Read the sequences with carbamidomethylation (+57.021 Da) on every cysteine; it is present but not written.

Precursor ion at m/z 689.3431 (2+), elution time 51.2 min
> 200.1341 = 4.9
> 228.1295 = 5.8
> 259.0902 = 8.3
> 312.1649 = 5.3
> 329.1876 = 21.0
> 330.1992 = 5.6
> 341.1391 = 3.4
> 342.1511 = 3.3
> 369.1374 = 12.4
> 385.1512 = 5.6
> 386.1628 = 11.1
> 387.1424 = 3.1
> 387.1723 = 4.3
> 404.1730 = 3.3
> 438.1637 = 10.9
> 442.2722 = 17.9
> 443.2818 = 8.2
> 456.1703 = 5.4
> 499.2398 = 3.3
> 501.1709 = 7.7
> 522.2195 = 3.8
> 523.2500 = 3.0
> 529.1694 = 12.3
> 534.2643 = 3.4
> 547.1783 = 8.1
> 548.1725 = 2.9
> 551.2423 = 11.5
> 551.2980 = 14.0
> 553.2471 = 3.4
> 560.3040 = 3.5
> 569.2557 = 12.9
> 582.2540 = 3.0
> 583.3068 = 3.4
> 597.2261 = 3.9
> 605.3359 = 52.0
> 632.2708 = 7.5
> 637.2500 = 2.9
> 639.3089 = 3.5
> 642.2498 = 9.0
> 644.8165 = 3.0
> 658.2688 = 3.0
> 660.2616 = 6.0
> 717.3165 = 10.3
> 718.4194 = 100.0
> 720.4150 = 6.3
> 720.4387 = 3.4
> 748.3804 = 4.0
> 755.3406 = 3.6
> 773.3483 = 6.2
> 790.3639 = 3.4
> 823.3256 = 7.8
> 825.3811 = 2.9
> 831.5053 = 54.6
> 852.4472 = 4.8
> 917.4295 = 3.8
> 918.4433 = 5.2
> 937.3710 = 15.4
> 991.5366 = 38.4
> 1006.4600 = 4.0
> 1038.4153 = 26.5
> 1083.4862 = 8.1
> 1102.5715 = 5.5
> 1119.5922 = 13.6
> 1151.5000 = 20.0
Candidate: EEQCILYLGPR - 99%
Modified residues: only the fixed ones | Chemical formula: C60H96N16O19S | Intensity explained: 58% | Cleavages seen: 7 of 10 | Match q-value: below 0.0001 | From protein: Peptidyl-prolyl cis-trans isomerase FKBP5 (FKBP5, Q13451) | Position in protein: 212-222 | Measured neutral mass: 1376.672 Da | Order not fixed by the main ion series: G9-R11
Fragment ions: 329.1876 y3, 442.2722 y4, 605.3359 y5, 718.4194 y6, 831.5053 y7, 991.5366 y8, 1119.5922 y9, 560.3040 y9(2+), 259.0902 b2, 387.1424 b3, 547.1783 b4, 660.2616 b5, 773.3483 b6, 312.1649 y3-NH3, 1102.5715 y9-NH3, 369.1374 b3-H2O, 529.1694 b4-H2O, 642.2498 b5-H2O, 755.3406 b6-H2O, 632.2708 a5

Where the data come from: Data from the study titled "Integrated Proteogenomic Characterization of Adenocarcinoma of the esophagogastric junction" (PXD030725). Taxon: Homo sapiens. The sample: material: esophagogastric junction tissue. The peptides result from digestion with trypsin. Instrument: autoflex.